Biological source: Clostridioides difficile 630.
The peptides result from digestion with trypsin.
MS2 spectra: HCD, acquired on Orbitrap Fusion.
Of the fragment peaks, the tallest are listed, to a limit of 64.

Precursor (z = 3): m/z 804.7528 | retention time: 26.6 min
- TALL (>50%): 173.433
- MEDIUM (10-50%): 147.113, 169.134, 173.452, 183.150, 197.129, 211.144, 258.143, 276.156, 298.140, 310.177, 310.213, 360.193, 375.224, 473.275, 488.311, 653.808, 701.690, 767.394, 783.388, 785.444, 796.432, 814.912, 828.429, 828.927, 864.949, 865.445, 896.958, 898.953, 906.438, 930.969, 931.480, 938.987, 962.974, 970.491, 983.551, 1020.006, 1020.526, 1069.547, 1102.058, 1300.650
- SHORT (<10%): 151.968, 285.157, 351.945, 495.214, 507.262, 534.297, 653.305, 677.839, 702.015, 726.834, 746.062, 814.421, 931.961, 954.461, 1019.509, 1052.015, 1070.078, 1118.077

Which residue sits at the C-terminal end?
Lysine, written K.

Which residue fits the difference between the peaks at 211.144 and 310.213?
The difference is 99.069, which corresponds to valine (V), residue mass 99.068.

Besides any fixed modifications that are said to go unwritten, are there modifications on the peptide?
Yes. To report: oxidation on M12.

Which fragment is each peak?
y1+ +K = 147.113, y2+ +E = 276.156, y3+ +V = 375.224, y4+ +I = 488.311, y7+ +PAE = 785.444, y9+ +PT = 983.551, y16++ = 828.429, y17++ +H = 896.958, y18++ +F = 970.491, y19++ +Y = 1052.015, b2+ +LP = 211.144, b3+ +V = 310.213, b4+ +Y = 473.275, b7+ +FHG = 814.421, b9++ +RP = 534.297, b18++ = 962.974, b19++ +I = 1019.509, y2-H2O+ = 258.143, y16-CH4SO++ = 796.432, b18-NH3++ = 954.461, a2+ = 183.150, internal PAE = 298.140, internal PVY = 360.193, internal PVYF = 507.262, y16++ 13C = 828.927

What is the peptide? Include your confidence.
#1 LPVYFHGRPGGM(ox)TPTPAEIVEK (confidence 99%)

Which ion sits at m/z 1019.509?
The m/z 1019.509 peak is b19++, meaning the first 19 residues (LPVYFHGRPGGMTPTPAEI), charge 2+.

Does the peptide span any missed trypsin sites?
No missed sites.